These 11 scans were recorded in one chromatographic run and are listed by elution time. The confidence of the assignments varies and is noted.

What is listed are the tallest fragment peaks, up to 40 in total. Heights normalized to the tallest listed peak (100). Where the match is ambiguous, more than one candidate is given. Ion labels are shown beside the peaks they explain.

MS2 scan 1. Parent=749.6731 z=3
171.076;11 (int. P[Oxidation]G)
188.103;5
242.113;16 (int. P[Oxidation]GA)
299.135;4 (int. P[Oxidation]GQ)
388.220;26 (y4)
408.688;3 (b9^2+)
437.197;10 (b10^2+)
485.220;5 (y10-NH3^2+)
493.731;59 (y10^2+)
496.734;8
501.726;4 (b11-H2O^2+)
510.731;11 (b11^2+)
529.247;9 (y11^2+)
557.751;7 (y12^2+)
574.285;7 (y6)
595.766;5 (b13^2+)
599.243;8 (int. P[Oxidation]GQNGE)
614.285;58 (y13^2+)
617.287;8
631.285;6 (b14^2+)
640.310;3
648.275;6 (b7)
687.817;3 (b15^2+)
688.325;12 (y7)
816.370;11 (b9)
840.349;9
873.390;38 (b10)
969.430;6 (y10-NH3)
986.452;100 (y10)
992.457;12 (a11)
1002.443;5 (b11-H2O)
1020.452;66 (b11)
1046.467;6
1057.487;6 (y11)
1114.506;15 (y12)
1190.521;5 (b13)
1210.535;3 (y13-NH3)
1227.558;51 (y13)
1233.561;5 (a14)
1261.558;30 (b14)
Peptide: GEHGPP[Oxidation]GPAGFP[Oxidation]GAP[Oxidation]GQNGEP[Oxidation]GAK
Confidence in the match: long shot, 35%
Next best: none of these (likely, 65%)

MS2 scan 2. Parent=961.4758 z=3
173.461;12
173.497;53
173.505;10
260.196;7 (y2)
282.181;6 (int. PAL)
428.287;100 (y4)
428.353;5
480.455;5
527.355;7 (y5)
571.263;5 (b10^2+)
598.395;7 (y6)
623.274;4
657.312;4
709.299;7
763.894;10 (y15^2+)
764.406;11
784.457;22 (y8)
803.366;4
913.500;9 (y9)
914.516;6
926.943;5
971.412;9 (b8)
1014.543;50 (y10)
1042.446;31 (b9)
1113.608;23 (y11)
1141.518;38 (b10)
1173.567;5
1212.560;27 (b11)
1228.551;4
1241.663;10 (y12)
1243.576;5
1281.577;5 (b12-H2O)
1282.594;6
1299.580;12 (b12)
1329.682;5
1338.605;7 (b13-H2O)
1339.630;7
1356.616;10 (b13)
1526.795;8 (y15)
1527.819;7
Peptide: IM[Oxidation]EIH[Oxidation]EDAAVASGPTSQVTEGEAVPALK
Confidence in the match: likely, 65%
Next best: none of these (long shot, 35%)

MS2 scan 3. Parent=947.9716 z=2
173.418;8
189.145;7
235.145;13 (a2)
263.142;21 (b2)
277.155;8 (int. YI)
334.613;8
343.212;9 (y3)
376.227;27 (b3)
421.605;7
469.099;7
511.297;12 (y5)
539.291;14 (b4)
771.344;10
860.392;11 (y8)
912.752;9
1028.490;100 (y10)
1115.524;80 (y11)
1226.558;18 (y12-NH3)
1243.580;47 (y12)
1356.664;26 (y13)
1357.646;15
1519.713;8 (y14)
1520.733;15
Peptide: VYIYLQSPAGM[Dioxidation]EPAPAR
Confidence in the match: very likely, 85%
Next best: none of these (long shot, 15%)
Precursor error: -0.4 ppm

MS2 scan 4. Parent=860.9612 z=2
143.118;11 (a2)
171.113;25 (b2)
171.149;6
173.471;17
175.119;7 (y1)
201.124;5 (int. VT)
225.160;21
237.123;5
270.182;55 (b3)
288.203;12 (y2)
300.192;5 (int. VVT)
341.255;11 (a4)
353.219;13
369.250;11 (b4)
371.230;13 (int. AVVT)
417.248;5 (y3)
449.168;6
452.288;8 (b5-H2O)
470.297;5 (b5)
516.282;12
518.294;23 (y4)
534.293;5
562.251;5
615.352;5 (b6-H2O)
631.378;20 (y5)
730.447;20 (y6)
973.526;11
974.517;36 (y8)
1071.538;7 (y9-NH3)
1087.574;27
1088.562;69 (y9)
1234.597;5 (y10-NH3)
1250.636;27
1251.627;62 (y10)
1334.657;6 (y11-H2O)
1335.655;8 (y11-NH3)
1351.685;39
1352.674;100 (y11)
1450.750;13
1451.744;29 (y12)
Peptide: VAVVTYNN[Deamidated]EVITEIR
Confidence in the match: very likely, 85%
Next best: VAVVTYN[Deamidated]NEVITEIR (long shot, 10%)
Precursor error: +2.1 ppm

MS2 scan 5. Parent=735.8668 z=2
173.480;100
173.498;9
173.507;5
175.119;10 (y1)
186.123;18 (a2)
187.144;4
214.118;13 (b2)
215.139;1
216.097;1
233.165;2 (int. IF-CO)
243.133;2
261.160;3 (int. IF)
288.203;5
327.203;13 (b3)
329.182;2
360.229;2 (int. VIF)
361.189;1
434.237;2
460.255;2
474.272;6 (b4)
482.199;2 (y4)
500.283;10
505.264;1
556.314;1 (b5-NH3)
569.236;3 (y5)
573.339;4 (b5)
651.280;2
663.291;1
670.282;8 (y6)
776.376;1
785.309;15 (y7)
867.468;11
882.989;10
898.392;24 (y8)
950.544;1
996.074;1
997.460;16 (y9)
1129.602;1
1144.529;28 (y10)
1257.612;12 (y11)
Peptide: NVIFVIDTSGSM[Dioxidation]R
Confidence in the match: very likely, 85%
Next best: none of these (long shot, 15%)
Precursor error: +0.4 ppm

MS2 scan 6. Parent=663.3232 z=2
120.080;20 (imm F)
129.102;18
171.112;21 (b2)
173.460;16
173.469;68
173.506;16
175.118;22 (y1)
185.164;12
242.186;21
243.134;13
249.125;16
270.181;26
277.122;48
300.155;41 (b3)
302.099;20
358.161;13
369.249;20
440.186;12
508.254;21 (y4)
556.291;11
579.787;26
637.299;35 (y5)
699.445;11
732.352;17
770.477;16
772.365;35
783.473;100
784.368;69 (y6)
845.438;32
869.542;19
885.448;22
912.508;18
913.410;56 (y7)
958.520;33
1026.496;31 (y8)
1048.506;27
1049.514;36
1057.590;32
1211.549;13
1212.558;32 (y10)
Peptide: IGELEFEGLM[Dioxidation]R
Confidence in the match: very likely, 85%
Next best: none of these (long shot, 15%)
Precursor error: -1.1 ppm
From protein: Adducin 3 (ADD3, A0A8D1HCF3)

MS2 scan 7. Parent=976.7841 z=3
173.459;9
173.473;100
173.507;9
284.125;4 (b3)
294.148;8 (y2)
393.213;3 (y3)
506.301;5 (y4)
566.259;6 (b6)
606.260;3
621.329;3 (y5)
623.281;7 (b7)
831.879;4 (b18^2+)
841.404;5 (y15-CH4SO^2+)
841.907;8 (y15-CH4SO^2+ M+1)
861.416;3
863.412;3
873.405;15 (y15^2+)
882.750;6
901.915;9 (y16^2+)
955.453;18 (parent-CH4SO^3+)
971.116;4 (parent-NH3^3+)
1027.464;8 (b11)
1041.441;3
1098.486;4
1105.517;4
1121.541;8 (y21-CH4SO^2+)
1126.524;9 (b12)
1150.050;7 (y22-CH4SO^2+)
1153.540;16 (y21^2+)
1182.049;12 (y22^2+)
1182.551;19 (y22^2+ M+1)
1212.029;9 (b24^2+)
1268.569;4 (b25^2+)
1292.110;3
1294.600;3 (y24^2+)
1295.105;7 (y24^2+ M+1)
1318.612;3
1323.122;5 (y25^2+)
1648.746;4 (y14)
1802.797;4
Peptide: GPEGPQGPP[Oxidation]GHVGPP[Oxidation]GPDEC[Carboxymethyl]EILDIVM[Oxidation]K
Confidence in the match: likely, 65%
Next best: none of these (long shot, 35%)

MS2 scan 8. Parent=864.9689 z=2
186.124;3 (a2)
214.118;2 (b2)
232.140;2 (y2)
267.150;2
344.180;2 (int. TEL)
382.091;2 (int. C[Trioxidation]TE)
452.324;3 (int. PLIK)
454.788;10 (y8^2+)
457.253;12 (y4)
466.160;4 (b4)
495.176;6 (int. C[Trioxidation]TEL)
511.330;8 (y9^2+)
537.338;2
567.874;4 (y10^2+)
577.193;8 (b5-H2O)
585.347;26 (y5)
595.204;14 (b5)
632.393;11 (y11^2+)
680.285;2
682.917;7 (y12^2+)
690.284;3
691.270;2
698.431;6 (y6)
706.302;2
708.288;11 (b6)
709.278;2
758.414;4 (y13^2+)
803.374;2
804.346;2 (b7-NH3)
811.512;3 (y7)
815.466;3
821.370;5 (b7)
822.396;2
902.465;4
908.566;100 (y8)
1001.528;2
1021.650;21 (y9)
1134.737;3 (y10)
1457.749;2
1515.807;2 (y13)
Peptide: NVC[Trioxidation]TELLPLIKPQGR
Confidence in the match: very likely, 90%
Next best: none in contention
Precursor error: -0.4 ppm

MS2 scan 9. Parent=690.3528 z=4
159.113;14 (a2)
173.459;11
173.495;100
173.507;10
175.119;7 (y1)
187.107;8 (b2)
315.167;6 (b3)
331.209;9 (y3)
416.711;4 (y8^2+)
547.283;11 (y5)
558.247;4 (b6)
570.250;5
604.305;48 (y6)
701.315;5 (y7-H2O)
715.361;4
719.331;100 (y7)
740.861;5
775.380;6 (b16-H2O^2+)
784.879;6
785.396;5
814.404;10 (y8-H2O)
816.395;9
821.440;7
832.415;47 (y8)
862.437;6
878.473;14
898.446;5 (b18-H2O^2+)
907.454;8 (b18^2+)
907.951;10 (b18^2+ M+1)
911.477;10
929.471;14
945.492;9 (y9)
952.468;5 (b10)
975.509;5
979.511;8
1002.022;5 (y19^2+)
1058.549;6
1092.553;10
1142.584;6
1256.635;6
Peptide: SVQN[Deamidated]GAPTPVSGEKDVVFLIDGSEGVR
Confidence in the match: very likely, 95%
Next best: none in contention
Precursor error: -0.0 ppm

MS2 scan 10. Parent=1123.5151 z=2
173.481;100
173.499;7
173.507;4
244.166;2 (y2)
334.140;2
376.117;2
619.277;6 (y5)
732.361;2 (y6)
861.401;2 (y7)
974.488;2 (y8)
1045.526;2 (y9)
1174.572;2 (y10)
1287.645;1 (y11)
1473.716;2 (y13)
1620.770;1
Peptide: EYFGEFGEIEAIELP[Oxidation]M[Oxidation]DPK
Confidence in the match: likely, 70%
Next best: none of these (long shot, 30%)

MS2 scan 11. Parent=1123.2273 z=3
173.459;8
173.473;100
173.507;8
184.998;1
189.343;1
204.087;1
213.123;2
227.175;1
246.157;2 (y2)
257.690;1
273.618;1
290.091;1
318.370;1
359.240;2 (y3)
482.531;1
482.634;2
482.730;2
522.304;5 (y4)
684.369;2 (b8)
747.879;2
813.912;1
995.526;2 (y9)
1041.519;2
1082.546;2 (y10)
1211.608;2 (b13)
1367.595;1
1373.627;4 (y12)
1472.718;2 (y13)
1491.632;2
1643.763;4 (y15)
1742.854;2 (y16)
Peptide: AALSAGNVSPETIDSVIVGNVM[Dioxidation]QSSSDAIYLAR
Confidence in the match: toss-up, 40%
Next best: none of these (toss-up, 60%)

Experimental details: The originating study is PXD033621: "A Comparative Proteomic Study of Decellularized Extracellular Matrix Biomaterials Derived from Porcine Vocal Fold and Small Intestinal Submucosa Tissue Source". Sample source (organism): Sus scrofa. Experimental condition: material: small intestinal submucosa; treatment: decellularized (commercial). Proteins were cut into peptides with trypsin. The mass spectrometer was Orbitrap Fusion.